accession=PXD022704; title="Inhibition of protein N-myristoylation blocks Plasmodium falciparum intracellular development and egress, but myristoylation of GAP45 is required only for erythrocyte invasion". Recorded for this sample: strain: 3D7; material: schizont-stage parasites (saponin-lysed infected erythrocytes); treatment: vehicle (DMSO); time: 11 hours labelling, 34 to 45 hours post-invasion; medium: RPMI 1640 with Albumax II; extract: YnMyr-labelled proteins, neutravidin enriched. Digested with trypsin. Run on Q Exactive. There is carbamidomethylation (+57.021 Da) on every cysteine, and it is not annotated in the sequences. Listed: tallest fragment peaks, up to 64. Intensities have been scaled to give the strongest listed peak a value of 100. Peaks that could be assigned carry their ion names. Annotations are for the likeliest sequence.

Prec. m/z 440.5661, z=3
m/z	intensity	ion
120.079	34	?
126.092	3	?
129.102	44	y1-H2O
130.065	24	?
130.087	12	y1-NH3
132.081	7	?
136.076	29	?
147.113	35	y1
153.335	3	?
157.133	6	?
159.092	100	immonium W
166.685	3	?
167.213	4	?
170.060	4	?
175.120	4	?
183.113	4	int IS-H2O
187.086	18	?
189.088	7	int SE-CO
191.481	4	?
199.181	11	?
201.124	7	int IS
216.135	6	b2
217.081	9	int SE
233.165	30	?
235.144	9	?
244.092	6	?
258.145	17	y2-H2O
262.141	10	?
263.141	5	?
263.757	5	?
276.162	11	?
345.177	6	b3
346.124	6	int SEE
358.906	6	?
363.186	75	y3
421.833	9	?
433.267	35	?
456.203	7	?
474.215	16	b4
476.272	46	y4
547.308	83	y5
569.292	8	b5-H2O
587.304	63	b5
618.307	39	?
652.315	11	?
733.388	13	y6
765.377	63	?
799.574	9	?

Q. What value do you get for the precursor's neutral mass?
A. Subtract 1.00728 from the m/z and multiply the result by 3: 1318.676 Da.

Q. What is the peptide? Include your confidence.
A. KSEELWAISEK (secure)

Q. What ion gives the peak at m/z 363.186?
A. m/z: 363.186 | Ion: y3 | Description: the last 3 residues (SEK), charge 1+

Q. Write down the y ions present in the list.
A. y1, y3, y4, y5 and y6.

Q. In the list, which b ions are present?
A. b2, b3, b4 and b5.

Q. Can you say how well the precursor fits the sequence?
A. The theoretical value, m/z 440.5662, yields a relative error of -0.3 ppm.